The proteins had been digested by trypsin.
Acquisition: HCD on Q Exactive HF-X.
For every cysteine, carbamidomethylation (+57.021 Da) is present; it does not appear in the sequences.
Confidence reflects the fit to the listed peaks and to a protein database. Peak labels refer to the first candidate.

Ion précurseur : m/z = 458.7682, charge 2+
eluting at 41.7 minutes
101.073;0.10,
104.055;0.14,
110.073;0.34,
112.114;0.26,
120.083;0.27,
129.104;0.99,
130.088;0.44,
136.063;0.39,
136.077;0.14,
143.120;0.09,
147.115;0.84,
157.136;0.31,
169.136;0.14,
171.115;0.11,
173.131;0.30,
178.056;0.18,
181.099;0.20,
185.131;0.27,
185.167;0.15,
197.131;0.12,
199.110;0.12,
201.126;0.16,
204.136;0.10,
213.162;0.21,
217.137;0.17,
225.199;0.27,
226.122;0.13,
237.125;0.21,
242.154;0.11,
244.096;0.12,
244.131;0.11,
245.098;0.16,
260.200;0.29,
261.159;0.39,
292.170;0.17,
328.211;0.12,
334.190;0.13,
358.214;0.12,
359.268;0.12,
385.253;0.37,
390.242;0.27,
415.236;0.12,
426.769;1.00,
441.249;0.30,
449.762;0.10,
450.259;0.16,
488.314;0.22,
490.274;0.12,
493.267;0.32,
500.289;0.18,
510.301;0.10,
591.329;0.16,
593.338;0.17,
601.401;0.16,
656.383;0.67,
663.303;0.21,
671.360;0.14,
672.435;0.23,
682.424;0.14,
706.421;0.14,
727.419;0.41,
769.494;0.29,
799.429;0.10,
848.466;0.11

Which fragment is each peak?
{"104.06": "M immonium", "129.10": "y1-18", "130.09": "y1-17", "147.12": "y1", "181.10": "b2-64", "245.10": "b2", "260.20": "y2", "328.21": "y6-17(2+)", "359.27": "y3", "385.25": "y7(2+)", "426.77": "precursor-64(2+)", "449.76": "precursor-18(2+)", "450.26": "precursor-17(2+)", "488.31": "y4", "510.30": "internal-PAIEV", "593.34": "b6-64", "601.40": "y5", "672.44": "y6", "706.42": "b7-64", "769.49": "y7"}

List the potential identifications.
M[Oxidation]PAIEVLK, 99%

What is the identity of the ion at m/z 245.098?
Peak at m/z 245.098, assigned b2: the first 2 residues (MP), charge 1+.

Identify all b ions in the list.
b2.